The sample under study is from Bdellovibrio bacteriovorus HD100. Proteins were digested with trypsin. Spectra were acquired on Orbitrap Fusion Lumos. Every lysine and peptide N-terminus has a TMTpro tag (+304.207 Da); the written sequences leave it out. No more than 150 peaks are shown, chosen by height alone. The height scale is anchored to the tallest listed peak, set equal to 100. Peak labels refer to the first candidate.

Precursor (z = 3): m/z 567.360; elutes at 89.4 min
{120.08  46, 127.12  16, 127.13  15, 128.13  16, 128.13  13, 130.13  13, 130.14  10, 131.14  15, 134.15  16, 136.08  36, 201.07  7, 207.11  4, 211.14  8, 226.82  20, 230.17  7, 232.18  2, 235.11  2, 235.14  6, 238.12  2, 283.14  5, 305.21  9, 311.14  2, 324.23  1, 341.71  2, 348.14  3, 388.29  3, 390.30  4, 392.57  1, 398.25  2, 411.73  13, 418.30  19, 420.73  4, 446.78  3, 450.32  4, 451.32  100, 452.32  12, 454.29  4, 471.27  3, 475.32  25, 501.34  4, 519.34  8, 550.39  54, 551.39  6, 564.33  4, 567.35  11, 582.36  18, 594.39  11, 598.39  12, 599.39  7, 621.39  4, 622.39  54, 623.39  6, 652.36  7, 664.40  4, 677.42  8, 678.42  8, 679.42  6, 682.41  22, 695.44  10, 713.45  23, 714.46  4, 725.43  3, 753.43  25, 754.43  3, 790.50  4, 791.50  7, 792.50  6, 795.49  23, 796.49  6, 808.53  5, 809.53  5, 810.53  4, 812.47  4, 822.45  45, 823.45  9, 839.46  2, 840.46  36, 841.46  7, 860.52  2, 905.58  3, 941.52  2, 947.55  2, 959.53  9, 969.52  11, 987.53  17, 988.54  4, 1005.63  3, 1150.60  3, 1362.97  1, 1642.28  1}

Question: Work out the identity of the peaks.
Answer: 127.12 tag reporter, 127.13 tag reporter, 128.13 tag reporter, 128.13 tag reporter, 130.13 tag reporter, 130.14 tag reporter, 131.14 tag reporter, 134.15 tag reporter, 136.08 imm. Y, 305.21 tag ion, 324.23 int LPI, 390.30 a1, 418.30 b1, 451.32 y1, 452.32 y1 iso1, 501.34 b2-H2O, 519.34 b2, 582.36 y2, 664.40 b3-H2O, 678.42 y3-NH3, 679.42 y3-NH3 iso1, 682.41 b3, 695.44 y3, 791.50 y4-NH3, 792.50 y4-NH3 iso1, 795.49 b4, 796.49 b4 iso1, 808.53 y4, 905.58 y5, 1005.63 b6

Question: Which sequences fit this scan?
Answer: ITYLPIIMK (near certain, 99%)

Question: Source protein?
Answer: Dihydrolipoamide acetyltransferase component of pyruvate dehydrogenase complex (pdhC, Q6MPR6), residues 367 to 375.

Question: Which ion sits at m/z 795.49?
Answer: m/z 795.49 is due to b4, that is, the first 4 residues (ITYL), charge 1+.

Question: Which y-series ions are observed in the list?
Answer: y1, y2, y3, y4 and y5.

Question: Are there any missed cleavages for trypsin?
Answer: No missed cleavages.